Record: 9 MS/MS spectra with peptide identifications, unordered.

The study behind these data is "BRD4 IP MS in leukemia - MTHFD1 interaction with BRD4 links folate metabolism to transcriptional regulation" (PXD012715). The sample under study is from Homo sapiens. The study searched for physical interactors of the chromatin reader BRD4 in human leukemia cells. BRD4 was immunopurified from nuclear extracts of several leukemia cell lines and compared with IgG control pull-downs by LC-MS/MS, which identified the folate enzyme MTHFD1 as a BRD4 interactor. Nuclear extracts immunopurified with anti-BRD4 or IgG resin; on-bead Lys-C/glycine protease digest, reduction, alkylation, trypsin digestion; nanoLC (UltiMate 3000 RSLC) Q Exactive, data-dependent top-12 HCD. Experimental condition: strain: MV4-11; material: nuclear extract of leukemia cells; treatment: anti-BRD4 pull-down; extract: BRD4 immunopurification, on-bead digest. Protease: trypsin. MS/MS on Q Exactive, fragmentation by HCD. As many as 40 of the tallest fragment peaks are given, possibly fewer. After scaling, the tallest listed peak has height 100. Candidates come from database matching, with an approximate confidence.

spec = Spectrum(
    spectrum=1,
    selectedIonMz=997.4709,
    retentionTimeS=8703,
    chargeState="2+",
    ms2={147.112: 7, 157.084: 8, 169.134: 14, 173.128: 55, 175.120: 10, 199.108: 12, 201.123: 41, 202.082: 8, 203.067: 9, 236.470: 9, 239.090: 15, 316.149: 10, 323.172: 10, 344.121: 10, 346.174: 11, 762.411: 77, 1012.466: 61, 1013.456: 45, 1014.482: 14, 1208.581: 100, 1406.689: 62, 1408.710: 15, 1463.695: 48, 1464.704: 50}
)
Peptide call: TVDSQGPTPVC[Methylthio]TPTFLER - probable
Peak annotations: 1208.581 y10, 762.411 y6, 1406.689 y12, 1012.466 y8, 173.128 a2, 1464.704 y13 iso1, 1463.695 y13, 201.123 b2, 199.108 PT internal, 346.174 PTF internal, 316.149 b3, 175.120 y1, 203.067 DS internal

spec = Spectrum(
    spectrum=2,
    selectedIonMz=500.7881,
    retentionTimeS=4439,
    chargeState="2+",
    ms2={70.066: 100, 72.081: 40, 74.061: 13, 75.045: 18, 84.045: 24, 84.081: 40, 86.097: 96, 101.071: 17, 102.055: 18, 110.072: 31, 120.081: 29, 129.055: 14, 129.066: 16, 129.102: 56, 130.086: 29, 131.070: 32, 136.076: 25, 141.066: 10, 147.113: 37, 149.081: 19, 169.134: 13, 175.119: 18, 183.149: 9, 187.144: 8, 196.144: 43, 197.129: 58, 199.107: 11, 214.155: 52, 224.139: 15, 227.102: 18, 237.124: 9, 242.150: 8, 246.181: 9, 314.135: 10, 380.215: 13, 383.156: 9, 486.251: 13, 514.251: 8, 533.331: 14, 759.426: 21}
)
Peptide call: QLPESSLVK - confident
Peak annotations: 70.066 immonium P, 86.097 immonium L/I, 129.102 y1-H2O, 214.155 a2, 84.081 immonium K-NH3, 72.081 immonium V, 147.113 y1, 130.086 y1-NH3, 84.045 immonium E-H2O, 759.426 y7, 227.102 PE internal, 102.055 immonium E, 101.071 a1, 224.139 b2-H2O, 533.331 y5, 380.215 y7²⁺, 199.107 PE-CO internal, 314.135 PES internal, 246.181 y2, 514.251 PESSL internal, 242.150 b2

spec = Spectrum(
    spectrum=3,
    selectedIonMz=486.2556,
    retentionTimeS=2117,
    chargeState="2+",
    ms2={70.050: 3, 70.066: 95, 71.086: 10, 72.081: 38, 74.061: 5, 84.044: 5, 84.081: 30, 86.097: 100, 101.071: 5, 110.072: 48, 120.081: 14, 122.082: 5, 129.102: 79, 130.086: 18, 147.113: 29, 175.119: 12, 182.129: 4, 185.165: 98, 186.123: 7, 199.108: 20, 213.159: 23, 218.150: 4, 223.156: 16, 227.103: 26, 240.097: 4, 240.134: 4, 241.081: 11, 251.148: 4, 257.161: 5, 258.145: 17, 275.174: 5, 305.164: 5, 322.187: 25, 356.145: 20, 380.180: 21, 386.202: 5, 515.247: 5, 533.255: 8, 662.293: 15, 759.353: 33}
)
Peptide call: IVPEEEQK - confident
Peak annotations: 86.097 immonium L/I, 185.165 a2, 70.066 immonium P, 129.102 y1-H2O, 72.081 immonium V, 759.353 y6, 84.081 immonium K-NH3, 147.113 y1, 227.103 PE internal, 213.159 b2, 380.180 y6²⁺, 199.108 PE-CO internal, 356.145 PEE internal, 130.086 y1-NH3, 258.145 y2-NH3, 662.293 y5, 533.255 y4, 101.071 immonium Q, 84.044 immonium E-H2O, 386.202 y3-H2O, 275.174 y2, 257.161 y2-H2O, 515.247 y4-H2O

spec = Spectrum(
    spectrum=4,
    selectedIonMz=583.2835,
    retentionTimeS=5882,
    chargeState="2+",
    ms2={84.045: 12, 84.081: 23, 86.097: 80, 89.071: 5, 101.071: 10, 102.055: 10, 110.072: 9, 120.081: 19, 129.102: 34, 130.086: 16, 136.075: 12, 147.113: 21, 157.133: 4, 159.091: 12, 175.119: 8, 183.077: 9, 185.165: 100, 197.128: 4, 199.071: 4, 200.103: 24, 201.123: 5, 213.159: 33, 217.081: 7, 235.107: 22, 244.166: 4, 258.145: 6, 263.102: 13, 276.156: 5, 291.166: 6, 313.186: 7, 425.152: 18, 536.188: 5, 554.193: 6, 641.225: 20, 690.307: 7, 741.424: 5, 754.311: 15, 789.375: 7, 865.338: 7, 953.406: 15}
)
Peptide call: VIAQLSEC[Methylthio]EK - confident
Peak annotations: 185.165 a2, 86.097 immonium L/I, 129.102 y1-H2O, 213.159 b2, 200.103 AQ internal, 84.081 immonium K-NH3, 147.113 y1, 641.225 y5, 425.152 y3, 130.086 y1-NH3, 953.406 y8, 754.311 y6, 84.045 immonium E-H2O, 101.071 immonium Q, 102.055 immonium E, 865.338 y7-NH3, 217.081 SE internal, 313.186 IAQ internal, 554.193 y4, 258.145 y2-H2O, 201.123 LS internal, 276.156 y2, 536.188 y4-H2O, 199.071 SE-H2O internal

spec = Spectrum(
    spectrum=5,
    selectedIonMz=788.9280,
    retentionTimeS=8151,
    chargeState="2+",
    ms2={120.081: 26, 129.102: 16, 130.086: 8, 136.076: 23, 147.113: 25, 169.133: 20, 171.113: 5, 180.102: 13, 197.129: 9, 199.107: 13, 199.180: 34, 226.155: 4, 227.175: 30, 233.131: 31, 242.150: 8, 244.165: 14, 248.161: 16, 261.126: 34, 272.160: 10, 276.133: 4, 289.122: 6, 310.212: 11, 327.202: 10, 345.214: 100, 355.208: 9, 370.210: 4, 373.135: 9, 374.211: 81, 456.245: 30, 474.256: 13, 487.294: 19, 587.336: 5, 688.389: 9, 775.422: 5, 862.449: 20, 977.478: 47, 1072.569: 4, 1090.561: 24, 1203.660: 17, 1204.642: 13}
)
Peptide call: LLM[Oxidation]LIDSSTLEPTK - confident
Peak annotations: 345.214 y3, 374.211 b3, 977.478 y9, 261.126 LM[Oxidation] internal, 199.180 a2, 233.131 LM[Oxidation]-CO internal, 227.175 b2, 456.245 y4-H2O, 147.113 y1, 1090.561 y10, 862.449 y8, 487.294 b4, 1203.660 y11, 129.102 y1-H2O, 248.161 y2, 199.107 PT internal, 474.256 y4, 310.212 b3-CH4SO, 327.202 y3-H2O, 688.389 y6, 130.086 y1-NH3, 171.113 PT-CO internal, 775.422 y7, 587.336 y5

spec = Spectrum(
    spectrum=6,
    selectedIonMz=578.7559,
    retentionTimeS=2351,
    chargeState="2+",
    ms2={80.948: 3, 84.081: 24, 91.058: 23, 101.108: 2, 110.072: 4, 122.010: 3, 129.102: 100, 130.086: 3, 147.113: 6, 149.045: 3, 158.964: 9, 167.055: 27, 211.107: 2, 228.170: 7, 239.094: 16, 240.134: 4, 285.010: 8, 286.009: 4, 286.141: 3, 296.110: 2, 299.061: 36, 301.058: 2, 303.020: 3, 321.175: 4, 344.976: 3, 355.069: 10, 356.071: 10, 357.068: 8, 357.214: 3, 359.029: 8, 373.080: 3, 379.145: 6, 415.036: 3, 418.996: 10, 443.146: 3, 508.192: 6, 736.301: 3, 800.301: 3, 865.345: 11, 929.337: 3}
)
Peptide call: VKEVEEM[Oxidation]C[Methylthio]K - probable
Peak annotations: 129.102 y1-H2O, 84.081 immonium K-NH3, 865.345 y7-CH4SO, 228.170 b2, 379.145 y3-CH4SO, 147.113 y1, 508.192 y4-CH4SO, 929.337 y7, 357.214 b3, 736.301 y6-CH4SO, 443.146 y3, 130.086 y1-NH3, 800.301 y6, 296.110 y2, 101.108 immonium K

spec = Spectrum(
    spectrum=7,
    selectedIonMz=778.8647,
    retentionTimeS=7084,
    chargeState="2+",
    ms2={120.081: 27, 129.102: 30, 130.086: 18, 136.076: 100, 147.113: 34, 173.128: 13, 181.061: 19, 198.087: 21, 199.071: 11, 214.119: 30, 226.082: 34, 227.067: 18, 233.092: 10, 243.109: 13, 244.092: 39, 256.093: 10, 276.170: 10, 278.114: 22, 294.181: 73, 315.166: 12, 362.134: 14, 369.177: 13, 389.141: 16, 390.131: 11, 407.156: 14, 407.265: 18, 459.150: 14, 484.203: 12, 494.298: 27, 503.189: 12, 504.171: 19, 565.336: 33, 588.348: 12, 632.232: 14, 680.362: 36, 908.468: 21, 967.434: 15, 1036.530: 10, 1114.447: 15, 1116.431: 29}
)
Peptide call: QDYNQEVDASIFK - confident
Peak annotations: 136.076 immonium Y, 294.181 y2, 244.092 b2, 680.362 y6, 147.113 y1, 226.082 b2-H2O, 565.336 y5, 129.102 y1-H2O, 120.081 immonium F, 494.298 y4, 278.114 YN internal, 908.468 y8, 504.171 b4-NH3, 407.265 y3, 227.067 b2-NH3, 130.086 y1-NH3, 389.141 b3-H2O, 407.156 b3, 632.232 b5-NH3, 243.109 NQ internal, 503.189 b4-H2O, 390.131 b3-NH3, 1036.530 y9, 276.170 y2-H2O

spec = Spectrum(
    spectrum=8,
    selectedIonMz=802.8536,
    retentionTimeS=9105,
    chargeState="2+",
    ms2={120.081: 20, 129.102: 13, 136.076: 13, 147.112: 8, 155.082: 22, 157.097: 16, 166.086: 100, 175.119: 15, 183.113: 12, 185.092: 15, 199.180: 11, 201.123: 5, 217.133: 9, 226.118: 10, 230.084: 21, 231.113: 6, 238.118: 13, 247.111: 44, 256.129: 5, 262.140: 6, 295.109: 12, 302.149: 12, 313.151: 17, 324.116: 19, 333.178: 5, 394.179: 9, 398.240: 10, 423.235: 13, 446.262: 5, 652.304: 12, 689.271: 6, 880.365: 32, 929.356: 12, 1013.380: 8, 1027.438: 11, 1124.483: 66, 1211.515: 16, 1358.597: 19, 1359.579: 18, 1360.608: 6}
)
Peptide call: VM[Oxidation]FSPFGQIEEC[Methylthio]R - probable
Peak annotations: 1124.483 y9, 247.111 b2, 880.365 y7, 120.081 immonium F, 1358.597 y11, 324.116 y2, 1211.515 y10, 175.119 y1, 302.149 PFG internal, 183.113 b2-CH4SO, 1027.438 y8, 394.179 b3

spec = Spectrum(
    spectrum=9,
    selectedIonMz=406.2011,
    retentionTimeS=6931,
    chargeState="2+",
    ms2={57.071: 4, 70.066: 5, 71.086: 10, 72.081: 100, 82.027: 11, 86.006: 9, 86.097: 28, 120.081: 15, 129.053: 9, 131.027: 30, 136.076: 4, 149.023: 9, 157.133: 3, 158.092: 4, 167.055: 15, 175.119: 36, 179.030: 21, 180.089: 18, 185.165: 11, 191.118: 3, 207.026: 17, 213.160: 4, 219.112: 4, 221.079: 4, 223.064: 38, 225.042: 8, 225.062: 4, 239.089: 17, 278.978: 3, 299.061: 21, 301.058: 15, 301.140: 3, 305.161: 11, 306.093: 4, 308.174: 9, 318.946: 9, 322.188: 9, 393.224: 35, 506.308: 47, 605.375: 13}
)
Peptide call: GC[Methylthio]VLAFR - confident
Peak annotations: 72.081 immonium V, 506.308 y4, 175.119 y1, 393.224 y3, 86.097 immonium L/I, 179.030 a2, 207.026 b2, 120.081 immonium F, 605.375 y5, 305.161 y2-NH3, 185.165 VL-CO internal, 322.188 y2, 219.112 AF internal, 158.092 y1-NH3, 306.093 b3, 213.160 VL internal, 191.118 AF-CO internal